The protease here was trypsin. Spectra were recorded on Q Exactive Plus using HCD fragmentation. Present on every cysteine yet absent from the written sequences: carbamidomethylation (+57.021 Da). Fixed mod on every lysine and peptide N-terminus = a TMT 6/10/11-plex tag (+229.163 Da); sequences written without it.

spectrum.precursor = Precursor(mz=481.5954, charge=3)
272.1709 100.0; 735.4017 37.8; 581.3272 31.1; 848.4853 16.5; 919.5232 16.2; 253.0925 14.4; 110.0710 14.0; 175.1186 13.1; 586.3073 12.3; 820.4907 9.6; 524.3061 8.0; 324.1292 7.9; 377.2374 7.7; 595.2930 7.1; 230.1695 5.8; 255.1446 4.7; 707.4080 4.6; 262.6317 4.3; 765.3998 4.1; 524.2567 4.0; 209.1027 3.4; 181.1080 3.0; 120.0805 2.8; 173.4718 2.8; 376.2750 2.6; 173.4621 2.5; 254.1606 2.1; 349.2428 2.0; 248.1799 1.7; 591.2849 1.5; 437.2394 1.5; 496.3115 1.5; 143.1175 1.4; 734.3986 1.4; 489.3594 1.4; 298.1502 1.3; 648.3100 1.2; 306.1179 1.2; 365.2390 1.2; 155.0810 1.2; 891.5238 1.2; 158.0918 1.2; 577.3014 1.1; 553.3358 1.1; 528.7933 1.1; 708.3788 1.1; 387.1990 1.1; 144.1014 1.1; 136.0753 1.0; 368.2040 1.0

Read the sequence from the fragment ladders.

Precursor m/z 481.5954, charge 3+, neutral mass 1441.764 Da.

y ions in order from the C-terminus, measured from water plus a proton (19.018):
y1 175.1186: +156.1008 = R
y2 272.1709: +97.0523 = P
y3 387.1990: +115.0281 = D
y4 524.2567: +137.0577 = H
y5 595.2930: +71.0363 = A
y6 708.3788: +113.0858 = L/I
y7 765.3998: +57.0210 = G
Last y ion to MH+: 677.37 = a stretch of undetermined residues

Here is the b series, read from the N-terminus and starting from a proton (1.007):
b1 377.2374: +376.2301 = F with the terminal +229.16
b2 524.3061: +147.0687 = F
b3 581.3272: +57.0211 = G
b5 735.4017: +154.0745 = maybe G + P; order not shown
b6 848.4853: +113.0836 = L/I
b7 919.5232: +71.0379 = A

From b 581.3272, y 765.3998 and the neutral mass: 97.05 = P

Record: peptide FFGPGLAHDPR, matched; mass 1441.767 Da, calculated. The mass differences alone cannot distinguish L from I.

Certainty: 0.99
Labelled peaks: imm(H) = 110.0710, imm(F) = 120.0805, int(GP) = 155.0810, y1-NH3 = 158.0918, y1 = 175.1186, int(AH-CO) = 181.1080, int(AH) = 209.1027, whole tag = 230.1695, int(HD) = 253.0925, y2-H2O = 254.1606, y2-NH3 = 255.1446, y4^2 = 262.6317, y2 = 272.1709, y5^2 = 298.1502, int(AHD) = 324.1292, a1 = 349.2428, b1 = 377.2374, y3 = 387.1990, a2 = 496.3115, y4 = 524.2567, b2 = 524.3061, b8^2 = 528.7933, a3 = 553.3358, b9-H2O^2 = 577.3014, b3 = 581.3272, b9^2 = 586.3073, int(PGLAHD) = 591.2849, y5 = 595.2930, a5 = 707.4080, y6 = 708.3788, b5 = 735.4017, y7 = 765.3998, a6 = 820.4907, b6 = 848.4853, a7 = 891.5238, b7 = 919.5232